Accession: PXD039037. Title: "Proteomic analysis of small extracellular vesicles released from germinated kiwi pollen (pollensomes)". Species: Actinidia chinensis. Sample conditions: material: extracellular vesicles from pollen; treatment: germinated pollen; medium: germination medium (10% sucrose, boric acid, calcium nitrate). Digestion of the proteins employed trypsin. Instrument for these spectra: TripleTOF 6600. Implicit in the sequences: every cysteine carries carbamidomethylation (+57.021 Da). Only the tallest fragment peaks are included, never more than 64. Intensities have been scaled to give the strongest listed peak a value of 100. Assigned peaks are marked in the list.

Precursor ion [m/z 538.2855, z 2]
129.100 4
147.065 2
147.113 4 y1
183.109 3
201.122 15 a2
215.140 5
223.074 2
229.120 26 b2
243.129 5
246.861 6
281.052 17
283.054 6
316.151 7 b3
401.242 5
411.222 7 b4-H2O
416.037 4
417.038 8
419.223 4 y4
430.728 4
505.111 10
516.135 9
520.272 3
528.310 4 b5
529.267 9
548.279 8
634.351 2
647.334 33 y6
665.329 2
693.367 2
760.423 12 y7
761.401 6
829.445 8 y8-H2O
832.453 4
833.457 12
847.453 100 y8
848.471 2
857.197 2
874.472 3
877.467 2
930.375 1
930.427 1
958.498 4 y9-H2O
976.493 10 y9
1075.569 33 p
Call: VESIVESANK
Est. probability: 99%
Elemental formula: C45H78N12O18
Bonds covered: 7 of 9
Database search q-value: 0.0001
Order taken from the database: S7-N9